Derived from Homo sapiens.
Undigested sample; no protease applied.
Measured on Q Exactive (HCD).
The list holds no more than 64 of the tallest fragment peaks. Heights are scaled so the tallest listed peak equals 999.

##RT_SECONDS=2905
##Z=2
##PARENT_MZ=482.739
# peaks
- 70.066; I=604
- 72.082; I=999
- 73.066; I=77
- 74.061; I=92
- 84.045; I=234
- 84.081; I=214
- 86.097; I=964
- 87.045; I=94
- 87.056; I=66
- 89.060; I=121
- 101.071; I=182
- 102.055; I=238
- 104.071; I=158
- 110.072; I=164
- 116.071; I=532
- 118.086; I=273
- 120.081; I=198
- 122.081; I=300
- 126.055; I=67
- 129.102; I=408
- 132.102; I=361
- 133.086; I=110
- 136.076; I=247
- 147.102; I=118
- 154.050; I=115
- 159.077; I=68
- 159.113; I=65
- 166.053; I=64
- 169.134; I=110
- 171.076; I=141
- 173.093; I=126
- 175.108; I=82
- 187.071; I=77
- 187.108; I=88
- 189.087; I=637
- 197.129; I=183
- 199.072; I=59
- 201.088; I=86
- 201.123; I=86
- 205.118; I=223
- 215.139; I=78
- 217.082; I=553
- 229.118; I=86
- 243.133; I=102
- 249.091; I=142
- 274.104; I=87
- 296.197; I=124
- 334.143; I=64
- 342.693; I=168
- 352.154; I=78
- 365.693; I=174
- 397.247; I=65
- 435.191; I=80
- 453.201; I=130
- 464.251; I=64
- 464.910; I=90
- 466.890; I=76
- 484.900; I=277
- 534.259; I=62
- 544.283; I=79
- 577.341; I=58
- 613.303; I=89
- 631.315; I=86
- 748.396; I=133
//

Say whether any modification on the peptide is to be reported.
Yes, oxidation on M7.

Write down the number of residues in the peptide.
Number of residues: 9.

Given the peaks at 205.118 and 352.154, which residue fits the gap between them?
The separation is 147.036, consistent with methionine (M) with oxidation at residue mass 147.035.

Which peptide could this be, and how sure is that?
1) SEPVVTM(ox)SV (prob. 99%)

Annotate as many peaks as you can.
118.09 [y1]; 205.12 [y2]; 352.15 [y3]; 453.20 [y4]; 748.40 [y7]; 217.08 [b2]; 187.11 [y2-18]; 334.14 [y3-18]; 435.19 [y4-18]; 534.26 [y5-18]; 199.07 [b2-18]; 189.09 [a2]; 296.20 [internal PVV]; 397.25 [internal PVVT]; 544.28 [internal PVVTM(ox)]; 631.32 [internal PVVTM(ox)S]; 70.07 [immonium P]; 72.08 [immonium V]; 74.06 [immonium T]; 84.05 [immonium E-18]; 102.06 [immonium E]